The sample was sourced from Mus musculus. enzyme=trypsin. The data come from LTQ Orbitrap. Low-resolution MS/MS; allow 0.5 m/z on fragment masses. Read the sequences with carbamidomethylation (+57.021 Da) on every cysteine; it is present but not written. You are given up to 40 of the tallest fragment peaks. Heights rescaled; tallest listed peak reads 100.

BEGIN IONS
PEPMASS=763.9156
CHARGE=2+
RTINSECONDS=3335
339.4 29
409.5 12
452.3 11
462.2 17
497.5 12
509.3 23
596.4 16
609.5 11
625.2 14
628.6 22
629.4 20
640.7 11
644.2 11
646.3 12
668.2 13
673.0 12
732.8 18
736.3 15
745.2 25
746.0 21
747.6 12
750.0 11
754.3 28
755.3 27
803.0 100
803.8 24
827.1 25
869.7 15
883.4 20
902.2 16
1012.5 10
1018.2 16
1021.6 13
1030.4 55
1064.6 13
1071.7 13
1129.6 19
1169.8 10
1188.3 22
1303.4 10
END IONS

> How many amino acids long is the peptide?
Peptide length = 15 residues.

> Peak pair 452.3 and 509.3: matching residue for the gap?
Gap 57.0: glycine (G), residue mass 57.0.

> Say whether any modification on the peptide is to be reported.
Yes, this peptide carries a heavy SILAC label on K15.

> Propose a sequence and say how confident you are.
AVVQVFEGTSGIDAK(+6) [secure]

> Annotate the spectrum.
- y10, 1030.4
- y8, 754.3
- y5, 509.3
- y9, 883.4
- y11, 1129.6
- y6, 596.4
- y4, 452.3
- y10-H2O, 1012.5

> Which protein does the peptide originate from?
V-type proton ATPase subunit B, brain isoform (Atp6v1b2, P62814), residues 94 to 108.

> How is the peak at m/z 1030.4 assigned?
It is y10 at m/z 1030.4: the last 10 residues (FEGTSGIDAK), charge 1+.

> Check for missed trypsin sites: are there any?
No site was missed.

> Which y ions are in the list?
y4, y5, y6, y8, y9, y10 and y11.